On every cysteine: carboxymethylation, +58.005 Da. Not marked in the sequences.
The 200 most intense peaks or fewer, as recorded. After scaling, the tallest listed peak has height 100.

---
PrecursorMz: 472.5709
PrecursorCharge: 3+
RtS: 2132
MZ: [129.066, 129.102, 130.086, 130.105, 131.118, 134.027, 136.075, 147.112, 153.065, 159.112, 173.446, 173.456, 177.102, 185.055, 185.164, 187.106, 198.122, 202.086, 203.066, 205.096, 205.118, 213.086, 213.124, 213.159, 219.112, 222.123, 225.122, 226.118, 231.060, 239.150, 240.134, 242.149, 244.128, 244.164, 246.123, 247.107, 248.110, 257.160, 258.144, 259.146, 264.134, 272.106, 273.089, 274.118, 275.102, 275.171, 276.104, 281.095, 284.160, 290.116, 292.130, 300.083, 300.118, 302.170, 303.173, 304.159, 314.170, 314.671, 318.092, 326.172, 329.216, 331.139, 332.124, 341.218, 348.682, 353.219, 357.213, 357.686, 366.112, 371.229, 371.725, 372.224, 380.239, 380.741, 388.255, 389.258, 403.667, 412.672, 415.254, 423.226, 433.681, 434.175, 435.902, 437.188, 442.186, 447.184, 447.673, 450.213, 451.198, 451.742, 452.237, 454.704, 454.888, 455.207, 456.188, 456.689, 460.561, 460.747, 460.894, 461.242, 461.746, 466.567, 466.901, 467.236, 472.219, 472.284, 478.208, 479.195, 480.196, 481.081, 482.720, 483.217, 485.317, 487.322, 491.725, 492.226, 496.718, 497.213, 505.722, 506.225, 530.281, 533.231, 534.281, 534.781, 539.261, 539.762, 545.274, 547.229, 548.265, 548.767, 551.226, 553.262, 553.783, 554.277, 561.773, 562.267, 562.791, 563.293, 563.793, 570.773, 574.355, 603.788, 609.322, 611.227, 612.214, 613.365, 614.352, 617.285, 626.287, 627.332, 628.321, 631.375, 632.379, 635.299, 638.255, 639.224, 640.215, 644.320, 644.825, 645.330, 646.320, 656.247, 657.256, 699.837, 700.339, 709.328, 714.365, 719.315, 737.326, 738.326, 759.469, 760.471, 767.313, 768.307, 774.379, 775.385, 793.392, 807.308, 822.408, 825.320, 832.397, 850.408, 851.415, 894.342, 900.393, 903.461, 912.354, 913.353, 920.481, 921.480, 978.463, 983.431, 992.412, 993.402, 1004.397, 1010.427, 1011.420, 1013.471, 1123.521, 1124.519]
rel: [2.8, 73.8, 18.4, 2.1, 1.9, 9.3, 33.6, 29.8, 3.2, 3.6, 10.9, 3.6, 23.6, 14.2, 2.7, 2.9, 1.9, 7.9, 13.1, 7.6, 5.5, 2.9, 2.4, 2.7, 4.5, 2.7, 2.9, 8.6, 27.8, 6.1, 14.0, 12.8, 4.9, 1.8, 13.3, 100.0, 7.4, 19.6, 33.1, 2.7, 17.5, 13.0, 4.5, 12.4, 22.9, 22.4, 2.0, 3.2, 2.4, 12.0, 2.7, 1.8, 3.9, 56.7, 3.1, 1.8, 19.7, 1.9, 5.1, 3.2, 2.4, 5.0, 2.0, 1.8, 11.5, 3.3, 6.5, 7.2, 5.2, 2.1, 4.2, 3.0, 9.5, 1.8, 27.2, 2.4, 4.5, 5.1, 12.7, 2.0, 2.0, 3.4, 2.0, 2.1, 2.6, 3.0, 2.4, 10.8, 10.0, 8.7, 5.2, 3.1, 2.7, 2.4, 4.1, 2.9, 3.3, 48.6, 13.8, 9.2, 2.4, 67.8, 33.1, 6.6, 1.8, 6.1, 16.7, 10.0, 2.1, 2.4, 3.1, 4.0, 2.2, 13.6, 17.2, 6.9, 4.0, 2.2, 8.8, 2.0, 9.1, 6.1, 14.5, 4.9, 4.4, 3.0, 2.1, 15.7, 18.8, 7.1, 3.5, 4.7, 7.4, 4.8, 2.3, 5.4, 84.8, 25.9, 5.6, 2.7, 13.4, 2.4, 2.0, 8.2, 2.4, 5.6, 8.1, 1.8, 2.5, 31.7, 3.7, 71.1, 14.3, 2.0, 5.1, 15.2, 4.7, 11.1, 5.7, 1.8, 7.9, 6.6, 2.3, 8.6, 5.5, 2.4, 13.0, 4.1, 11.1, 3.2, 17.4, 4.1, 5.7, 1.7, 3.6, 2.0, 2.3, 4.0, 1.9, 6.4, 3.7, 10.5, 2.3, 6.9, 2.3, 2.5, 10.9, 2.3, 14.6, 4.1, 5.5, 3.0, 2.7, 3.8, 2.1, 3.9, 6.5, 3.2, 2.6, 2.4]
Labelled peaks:
147.112,y1 +K
275.171,y2 +Q
388.255,y3 +I
487.322,y4 +V
244.164,y4^2
574.355,y5 +S
631.375,y6 +G
759.469,y7 +K
380.239,y7^2
920.481,y8 +C
460.747,y8^2
534.281,y9^2 +F
562.791,y10^2 +G
644.320,y11^2 +Y
292.130,b2 +QY
635.299,b11^2
129.102,y1-H2O
130.086,y1-NH3
257.160,y2-H2O
258.144,y2-NH3
371.229,y3-NH3
613.365,y6-H2O
614.352,y6-NH3
371.725,y7-NH3^2
903.461,y8-NH3
451.742,y8-H2O^2
452.237,y8-NH3^2
553.783,y10-H2O^2
554.277,y10-NH3^2
274.118,b2-H2O
275.102,b2-NH3
331.139,b3-H2O
332.124,b3-NH3
478.208,b4-H2O
479.195,b4-NH3
639.224,b5-H2O
767.313,b6-H2O
768.307,b6-NH3
825.320,b7-NH3
412.672,b7-H2O^2
912.354,b8-NH3
456.188,b8-H2O^2
1011.420,b9-NH3
505.722,b9-H2O^2
1123.521,b10-H2O
562.267,b10-H2O^2
626.287,b11-H2O^2
264.134,a2
466.567,precursor-H2O^3
159.112,int. SV-CO
177.102,int. GF-CO
185.164,int. VI-CO
187.106,int. SV
205.096,int. GF
213.159,int. VI
226.118,int. GSV-H2O
242.149,int. IQ
244.128,int. GSV
290.116,int. CK
341.218,int. VIQ
357.213,int. GSVI
366.112,int. GFC
372.224,int. KGSV
136.075,imm Y
130.105,y1-H2O iso1
259.146,y2-NH3 iso1
276.104,b2-NH3 iso1
380.741,y7^2 iso1
389.258,y3 iso1
456.689,b8-H2O^2 iso1
466.901,precursor-H2O^3 iso1
467.236,precursor-H2O^3 iso2
480.196,b4-NH3 iso1
506.225,b9-H2O^2 iso1
534.781,y9^2 iso1
563.293,y10^2 iso1
563.793,y10^2 iso2
632.379,y6 iso1
644.825,y11^2 iso1
645.330,y11^2 iso2
760.471,y7 iso1
913.353,b8-NH3 iso1
921.480,y8 iso1
1124.519,b10-H2O iso1
Putative IDs:
1) QYGFCKGSVIQK - 99%
Modified residues: only the fixed ones
Mass error: -0.4 ppm
Matched intensity: 57%
Protein: Alpha-2-HS-glycoprotein (AHSG, P12763)
Residues: 226-237
Protein's organism: Bos taurus
Measured neutral mass: 1414.691 Da
Stretches of unproven order: none

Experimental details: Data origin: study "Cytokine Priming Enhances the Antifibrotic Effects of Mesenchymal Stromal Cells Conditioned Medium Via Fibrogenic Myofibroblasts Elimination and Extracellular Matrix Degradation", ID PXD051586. The material is from Homo sapiens. The sample: strain: adipose-derived mesenchymal stromal cells; material: conditioned medium; treatment: none (resting); extract: proteins retained on 3 kDa filter. Digestion enzyme: trypsin. Instrument = Orbitrap Fusion.